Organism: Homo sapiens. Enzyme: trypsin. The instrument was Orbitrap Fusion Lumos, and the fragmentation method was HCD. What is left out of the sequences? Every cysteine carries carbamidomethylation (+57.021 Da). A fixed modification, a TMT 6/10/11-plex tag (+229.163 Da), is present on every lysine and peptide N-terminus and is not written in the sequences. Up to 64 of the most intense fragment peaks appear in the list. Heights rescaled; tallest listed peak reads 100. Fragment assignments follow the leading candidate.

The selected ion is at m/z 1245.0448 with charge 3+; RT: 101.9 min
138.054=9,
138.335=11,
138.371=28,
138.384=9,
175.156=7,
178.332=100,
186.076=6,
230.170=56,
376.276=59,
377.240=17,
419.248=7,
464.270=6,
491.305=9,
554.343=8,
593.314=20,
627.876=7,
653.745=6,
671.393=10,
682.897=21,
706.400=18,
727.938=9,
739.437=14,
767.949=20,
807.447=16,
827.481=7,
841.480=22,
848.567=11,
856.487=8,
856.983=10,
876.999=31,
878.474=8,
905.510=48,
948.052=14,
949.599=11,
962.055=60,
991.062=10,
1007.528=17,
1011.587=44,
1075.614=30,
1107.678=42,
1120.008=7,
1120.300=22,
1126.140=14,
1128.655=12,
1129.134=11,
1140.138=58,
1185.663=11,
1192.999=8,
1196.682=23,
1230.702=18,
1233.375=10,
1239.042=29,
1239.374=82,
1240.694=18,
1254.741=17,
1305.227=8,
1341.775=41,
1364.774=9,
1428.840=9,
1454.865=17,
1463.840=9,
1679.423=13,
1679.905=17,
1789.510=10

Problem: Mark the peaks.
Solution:
| m/z | ion |
|---|---|
| 376.28 | y(1) +K |
| 491.31 | y(2) +D |
| 848.57 | y(3) +K |
| 949.60 | y(4) +T |
| 1107.68 | y(6) +GT |
| 554.34 | y(6) 2+ |
| 1254.74 | y(7) +F |
| 627.88 | y(7) 2+ |
| 1341.78 | y(8) +S |
| 671.39 | y(8) 2+ |
| 1454.87 | y(9) +I |
| 727.94 | y(9) 2+ |
| 856.49 | y(11) 2+ +QE |
| 991.06 | y(14) 2+ +GLV |
| 1463.84 | y(21) 2+ |
| 377.24 | b(1) +F |
| 464.27 | b(2) +S |
| 593.31 | b(3) +E |
| 706.40 | b(4) +L |
| 807.45 | b(5) +T |
| 878.47 | b(6) +A |
| 1007.53 | b(7) +E |
| 1364.77 | b(8) +K |
| 682.90 | b(8) 2+ |
| 739.44 | b(9) 2+ +L |
| 767.95 | b(10) 2+ +G |
| 841.48 | b(11) 2+ +F |
| 877.00 | b(12) 2+ +A |
| 905.51 | b(13) 2+ +G |
| 962.06 | b(14) 2+ +L |
| 1011.59 | b(15) 2+ +V |
| 1075.61 | b(16) 2+ +Q |
| 1140.14 | b(17) 2+ +E |
| 1196.68 | b(18) 2+ +I |
| 1679.42 | b(25) 2+ |
| 1305.23 | b(20)-NH3 2+ |
| 1239.04 | precursor-H2O 3+ |
| 1239.37 | precursor-NH3 3+ |
| 230.17 | cleaved tag |
| 856.98 | y(11) 2+ isotope |

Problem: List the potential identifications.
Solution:
* FSELTAEKLGFAGLVQEISFGTTKDK, firm, 99%

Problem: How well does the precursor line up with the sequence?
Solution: A theoretical m/z of 1245.0460 puts the error at -0.9 ppm.

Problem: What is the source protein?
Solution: T-complex protein 1 subunit epsilon (CCT5, P48643), residues 345 to 370.

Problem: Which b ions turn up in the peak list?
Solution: b1, b2, b3, b4, b5, b6, b7, b8, b9, b10, b11, b12, b13, b14, b15, b16, b17, b18 and b25.

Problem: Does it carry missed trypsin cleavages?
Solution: Cleavage was missed after K8 and K24, for a total of 2.